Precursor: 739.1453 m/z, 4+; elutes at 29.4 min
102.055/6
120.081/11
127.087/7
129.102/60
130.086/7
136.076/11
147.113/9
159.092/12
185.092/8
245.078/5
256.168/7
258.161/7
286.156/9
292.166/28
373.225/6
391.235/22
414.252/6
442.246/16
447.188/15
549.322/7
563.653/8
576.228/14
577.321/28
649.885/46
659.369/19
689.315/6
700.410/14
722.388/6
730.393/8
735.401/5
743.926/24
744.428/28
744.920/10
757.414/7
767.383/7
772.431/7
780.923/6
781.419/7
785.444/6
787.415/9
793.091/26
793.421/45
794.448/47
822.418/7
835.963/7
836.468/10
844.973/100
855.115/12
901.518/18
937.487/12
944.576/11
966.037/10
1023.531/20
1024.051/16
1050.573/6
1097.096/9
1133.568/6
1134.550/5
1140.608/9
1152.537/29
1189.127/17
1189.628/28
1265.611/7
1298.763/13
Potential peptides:
1. YKVWPSFDEITTSTPEKSLCRPLKK: 0.99
Modifications: none; Precursor error: +3.4 ppm; Explained intensity: 81%; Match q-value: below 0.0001; Source protein: Large ribosomal subunit protein uL2 (rplB, B2UMT7); Protein positions: 15-39; Order taken from the database: Y1-K2, F7-D8, P15-K17, S18-K24
Assignments: E immonium (102.055), F immonium (120.081), y1-H2O (129.102), y1-NH3 (130.086), Y immonium (136.076), y1 (147.113), W immonium (159.092), internal PS (185.092), internal DE (245.078), internal VW-CO (258.161), internal VW (286.156), b2 (292.166), b3-H2O (373.225), b3 (391.235), internal KVW (414.252), internal PSFD (447.188), a4 (549.322), y15(3+) (563.653), internal PSFDE (576.228), b4 (577.321), y11(2+) (649.885), internal PSFDEI (689.315), y12(2+) (700.410), y13(2+) (743.926), y13(2+) M+1 (744.428), y14-H2O(2+) (785.444), y21(3+) (793.091), y21(3+) M+1 (793.421), y14(2+) (794.448), y15-H2O(2+) (835.963), y15-NH3(2+) (836.468), y15(2+) (844.973), y22(3+) (855.115), y16(2+) (901.518), y8 (944.576), y17(2+) (966.037), y19(2+) (1097.096), y20(2+) (1140.608), b9 (1152.537), y21(2+) (1189.127), y21(2+) M+1 (1189.628), b10 (1265.611), y11 (1298.763)

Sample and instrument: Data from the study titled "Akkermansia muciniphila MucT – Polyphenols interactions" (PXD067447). The biological source of the sample is Akkermansia muciniphila ATCC BAA-835. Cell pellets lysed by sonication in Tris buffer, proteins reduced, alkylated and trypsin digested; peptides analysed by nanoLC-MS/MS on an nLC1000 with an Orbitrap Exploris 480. Sample details: strain: MucT (ATCC BAA-835); material: cells; medium: basal medium; treatment: vehicle control; time: 21 h. Protein cleavage by trypsin. The fragmentation method was HCD, and the measurements were made on Orbitrap Exploris 480.